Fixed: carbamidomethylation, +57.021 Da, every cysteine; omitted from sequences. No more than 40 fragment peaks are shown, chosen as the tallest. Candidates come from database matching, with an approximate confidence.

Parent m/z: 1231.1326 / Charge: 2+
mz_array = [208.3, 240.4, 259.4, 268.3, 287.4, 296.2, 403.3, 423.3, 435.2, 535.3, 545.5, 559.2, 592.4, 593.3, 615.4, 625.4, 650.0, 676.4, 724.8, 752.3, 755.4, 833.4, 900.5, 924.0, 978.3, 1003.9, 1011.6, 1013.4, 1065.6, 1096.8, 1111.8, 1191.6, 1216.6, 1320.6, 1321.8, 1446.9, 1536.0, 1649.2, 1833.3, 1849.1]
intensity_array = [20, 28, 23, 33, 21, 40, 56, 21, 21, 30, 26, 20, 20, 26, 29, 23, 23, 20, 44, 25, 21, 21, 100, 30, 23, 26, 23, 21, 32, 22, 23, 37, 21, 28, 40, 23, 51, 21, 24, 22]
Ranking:
  FGLPVVSLIDTQGAYPGLEAEER - 60%
Measured neutral mass: 2460.251 Da
Identified fragments:
ion	m/z
y5-H2O	615.4
y8	900.5
y11	1191.6
y14	1536.0
y17	1849.1

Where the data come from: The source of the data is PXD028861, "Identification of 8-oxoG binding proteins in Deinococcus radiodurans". Sample: Deinococcus radiodurans R1 = ATCC 13939 = DSM 20539. Protease for the digest: trypsin. The data were collected using HCD fragmentation. MS2 resolution: low (0.5 m/z tolerance).